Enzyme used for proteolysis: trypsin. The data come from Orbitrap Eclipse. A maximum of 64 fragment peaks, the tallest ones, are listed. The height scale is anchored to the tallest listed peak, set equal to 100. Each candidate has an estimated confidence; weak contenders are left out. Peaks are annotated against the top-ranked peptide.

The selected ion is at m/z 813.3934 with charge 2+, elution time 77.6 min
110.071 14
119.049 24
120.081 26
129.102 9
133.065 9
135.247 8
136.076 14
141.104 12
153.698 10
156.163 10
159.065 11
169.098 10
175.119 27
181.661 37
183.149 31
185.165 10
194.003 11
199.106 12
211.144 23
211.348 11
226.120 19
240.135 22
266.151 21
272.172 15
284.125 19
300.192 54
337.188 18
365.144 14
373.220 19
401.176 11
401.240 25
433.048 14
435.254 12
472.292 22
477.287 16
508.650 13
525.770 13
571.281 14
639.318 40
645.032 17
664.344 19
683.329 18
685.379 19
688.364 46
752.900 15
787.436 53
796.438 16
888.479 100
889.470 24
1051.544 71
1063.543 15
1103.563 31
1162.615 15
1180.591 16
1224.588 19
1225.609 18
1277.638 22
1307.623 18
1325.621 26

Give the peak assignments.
{"y1": 175.119, "y2": 272.172, "y3": 373.220, "y4": 472.292, "y6": 688.364, "y7": 787.436, "y8": 888.479, "y9": 1051.544, "y10": 1180.591, "y11": 1277.638, "y11++": 639.318, "int(GPE)": 284.125, "imm(F)": 120.081, "imm(Y)": 136.076}

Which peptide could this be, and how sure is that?
SGFGPEYTVTDVTPR - 99%